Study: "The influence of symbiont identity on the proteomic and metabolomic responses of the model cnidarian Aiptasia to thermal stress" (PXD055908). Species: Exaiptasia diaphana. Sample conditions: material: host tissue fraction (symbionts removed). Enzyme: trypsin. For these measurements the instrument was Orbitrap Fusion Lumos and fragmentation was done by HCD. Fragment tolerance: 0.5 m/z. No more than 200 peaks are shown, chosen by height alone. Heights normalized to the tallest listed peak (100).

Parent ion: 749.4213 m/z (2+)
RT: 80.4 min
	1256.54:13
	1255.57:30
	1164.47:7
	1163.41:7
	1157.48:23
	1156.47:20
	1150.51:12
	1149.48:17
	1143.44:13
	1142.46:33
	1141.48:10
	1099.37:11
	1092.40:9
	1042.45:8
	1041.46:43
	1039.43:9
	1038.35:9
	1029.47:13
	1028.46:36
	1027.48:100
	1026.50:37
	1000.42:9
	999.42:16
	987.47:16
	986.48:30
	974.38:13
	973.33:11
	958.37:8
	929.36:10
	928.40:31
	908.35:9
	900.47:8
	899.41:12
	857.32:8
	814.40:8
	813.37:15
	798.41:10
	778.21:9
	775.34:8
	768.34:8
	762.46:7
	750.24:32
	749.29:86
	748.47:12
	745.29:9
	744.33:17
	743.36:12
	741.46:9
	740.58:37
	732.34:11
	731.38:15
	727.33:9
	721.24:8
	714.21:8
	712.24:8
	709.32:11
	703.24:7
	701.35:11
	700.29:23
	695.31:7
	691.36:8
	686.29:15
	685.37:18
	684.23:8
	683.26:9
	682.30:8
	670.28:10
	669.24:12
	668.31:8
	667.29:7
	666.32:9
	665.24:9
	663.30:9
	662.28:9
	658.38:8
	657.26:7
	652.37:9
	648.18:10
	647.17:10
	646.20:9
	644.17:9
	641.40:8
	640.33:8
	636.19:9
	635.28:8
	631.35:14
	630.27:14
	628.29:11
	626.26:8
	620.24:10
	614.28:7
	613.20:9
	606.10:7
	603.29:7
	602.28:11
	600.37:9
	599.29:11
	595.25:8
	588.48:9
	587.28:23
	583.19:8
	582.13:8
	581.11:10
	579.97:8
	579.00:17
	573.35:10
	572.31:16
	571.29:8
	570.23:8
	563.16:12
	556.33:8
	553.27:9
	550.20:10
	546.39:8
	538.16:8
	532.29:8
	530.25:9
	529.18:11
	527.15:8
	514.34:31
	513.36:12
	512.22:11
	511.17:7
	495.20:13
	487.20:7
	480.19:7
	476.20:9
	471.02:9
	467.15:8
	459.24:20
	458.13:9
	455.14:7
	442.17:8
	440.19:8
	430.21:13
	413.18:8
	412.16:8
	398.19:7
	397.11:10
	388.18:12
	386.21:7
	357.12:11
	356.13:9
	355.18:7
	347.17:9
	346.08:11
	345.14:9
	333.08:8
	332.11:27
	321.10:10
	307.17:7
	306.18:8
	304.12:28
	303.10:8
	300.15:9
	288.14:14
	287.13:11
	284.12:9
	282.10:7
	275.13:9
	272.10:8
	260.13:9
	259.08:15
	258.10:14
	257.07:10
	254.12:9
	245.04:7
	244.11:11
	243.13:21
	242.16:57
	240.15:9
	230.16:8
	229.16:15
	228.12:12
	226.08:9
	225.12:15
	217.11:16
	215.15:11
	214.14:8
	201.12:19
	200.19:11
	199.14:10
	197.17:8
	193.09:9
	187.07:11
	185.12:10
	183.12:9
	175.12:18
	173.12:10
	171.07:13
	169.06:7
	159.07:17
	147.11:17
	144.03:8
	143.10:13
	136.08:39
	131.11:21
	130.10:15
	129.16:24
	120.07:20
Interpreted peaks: 147.11 -> y1+ +K, 275.13 -> y2+ +Q, 388.18 -> y3+ +L, 459.24 -> y4+ +A, 572.31 -> y5+ +L, 685.37 -> y6+ +L, 798.41 -> y7+ +L, 899.41 -> y8+ +T, 986.48 -> y9+ +S, 512.22 -> b3+ +(+57.02)-QYY, 599.29 -> b4+ +S, 700.29 -> b5+ +T, 813.37 -> b6+ +L, 442.17 -> y4-NH3+, 332.11 -> b2-NH3+, 495.20 -> b3-NH3+, 581.11 -> b4-H2O+, 682.30 -> b5-H2O+, 683.26 -> b5-NH3+, 321.10 -> a2+, 571.29 -> a4+, 740.58 -> precursor-H2O++, 136.08 -> imm(Y), 701.35 -> b5+ isotope, 814.40 -> b6+ isotope, 900.47 -> y8+ isotope, 987.47 -> y9+ isotope
ID: (+57.02)-QYYSTLLLALQK
Confidence in the match: 75%
Lower-ranked matches: something else, 25%